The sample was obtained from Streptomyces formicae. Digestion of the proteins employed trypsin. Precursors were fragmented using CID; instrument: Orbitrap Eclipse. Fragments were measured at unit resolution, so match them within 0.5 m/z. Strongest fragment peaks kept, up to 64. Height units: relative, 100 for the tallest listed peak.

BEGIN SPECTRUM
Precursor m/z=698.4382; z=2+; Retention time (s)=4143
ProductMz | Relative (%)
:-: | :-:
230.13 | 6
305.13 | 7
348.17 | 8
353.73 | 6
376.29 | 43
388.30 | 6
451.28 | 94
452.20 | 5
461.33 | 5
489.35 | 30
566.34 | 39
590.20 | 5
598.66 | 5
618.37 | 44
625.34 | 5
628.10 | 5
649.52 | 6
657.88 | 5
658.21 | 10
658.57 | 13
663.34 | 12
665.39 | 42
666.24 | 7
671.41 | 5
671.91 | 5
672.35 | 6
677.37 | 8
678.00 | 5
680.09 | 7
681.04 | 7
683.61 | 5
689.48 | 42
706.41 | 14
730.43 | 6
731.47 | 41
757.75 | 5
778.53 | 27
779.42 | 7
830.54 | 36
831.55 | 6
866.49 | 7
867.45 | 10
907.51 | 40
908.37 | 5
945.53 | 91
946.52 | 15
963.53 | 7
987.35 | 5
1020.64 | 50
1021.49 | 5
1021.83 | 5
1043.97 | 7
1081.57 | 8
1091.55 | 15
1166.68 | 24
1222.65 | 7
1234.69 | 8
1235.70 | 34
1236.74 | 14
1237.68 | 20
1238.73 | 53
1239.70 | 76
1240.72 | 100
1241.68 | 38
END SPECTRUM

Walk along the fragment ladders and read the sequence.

The 2+ precursor ion, m/z 698.4382, has neutral mass 1394.862 Da.

y ions: C-terminus first, starting mass water plus a proton (19.018):
y1 451.28: +432.26 = K(+304.21)
y2 566.34: +115.06 = D
y3 665.39: +99.05 = V
y4 778.53: +113.14 = L/I
y5 907.51: +128.98 = E
y6 1020.64: +113.13 = L/I
Difference between MH+ and the last y ion: 375.23 = A with the terminal +304.21

b ions, from the N-terminus, starting at a proton (1.007):
b1 376.29: +375.28 = A with the terminal +304.21
b2 489.35: +113.06 = L/I
b3 618.37: +129.02 = E
b4 731.47: +113.10 = L/I
b5 830.54: +99.07 = V
b6 945.53: +114.99 = D
What remains between the final b ion and the whole peptide (MH+, less water)? 432.33 = K(+304.21)

(tmtpro)-AIEIVDK(tmtpro) matches; calculated mass 1394.863 Da. Telling L from I takes more than these masses.

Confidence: 99%
Ion assignments: y1 (451.28) | b6 (945.53) | y6 (1020.64) | b3 (618.37) | b1 (376.29) | parent-18^2+ (689.48) | y3 (665.39) | b4 (731.47) | y5 (907.51) | y2 (566.34) | b5 (830.54) | b2 (489.35) | y4 (778.53) | b6 13C (946.52) | a1 (348.17) | y3 13C (666.24) | y4 13C (779.42) | b5 13C (831.55) | y6 13C (1021.49) | y1 13C (452.20) | a2 (461.33) | y5 13C (908.37)